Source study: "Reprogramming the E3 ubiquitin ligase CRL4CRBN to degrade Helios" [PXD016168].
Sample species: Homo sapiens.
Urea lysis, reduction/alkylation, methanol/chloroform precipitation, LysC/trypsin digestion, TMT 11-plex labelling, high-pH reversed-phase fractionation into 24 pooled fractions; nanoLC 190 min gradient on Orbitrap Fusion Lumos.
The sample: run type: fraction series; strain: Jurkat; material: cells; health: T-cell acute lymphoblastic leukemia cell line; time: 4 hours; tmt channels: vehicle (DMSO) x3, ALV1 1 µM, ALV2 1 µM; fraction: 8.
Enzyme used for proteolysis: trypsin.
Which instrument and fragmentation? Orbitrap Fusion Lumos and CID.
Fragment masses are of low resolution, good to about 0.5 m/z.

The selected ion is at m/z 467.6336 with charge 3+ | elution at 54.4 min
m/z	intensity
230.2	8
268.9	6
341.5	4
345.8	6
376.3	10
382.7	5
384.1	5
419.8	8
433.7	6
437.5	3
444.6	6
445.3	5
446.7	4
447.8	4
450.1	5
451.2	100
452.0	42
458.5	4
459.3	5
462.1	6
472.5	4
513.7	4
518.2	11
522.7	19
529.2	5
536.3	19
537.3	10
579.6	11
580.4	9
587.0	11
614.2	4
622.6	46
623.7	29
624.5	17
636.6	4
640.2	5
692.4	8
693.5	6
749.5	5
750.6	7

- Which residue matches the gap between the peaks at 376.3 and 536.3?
  The spacing of 160.0 matches cysteine (C) with carbamidomethylation, whose residue mass is 160.0.

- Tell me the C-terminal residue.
  Lysine [K].

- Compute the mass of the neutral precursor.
  Take the m/z, subtract 1.00728, multiply what remains by 3, and you get 1399.879 Da.

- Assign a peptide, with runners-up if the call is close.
  1) (+229.16)-RPLLGVC(+57.02)K(+229.16) [98%]

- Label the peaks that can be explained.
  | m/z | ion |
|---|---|
| 376.3 | y1 |
| 518.2 | y2-H2O |
| 536.3 | y2 |
| 579.6 | b3-NH3 |
| 692.4 | y4 |

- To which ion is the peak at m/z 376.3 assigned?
  The signal at m/z 376.3 is annotated y1: the last residue (K), charge 1+.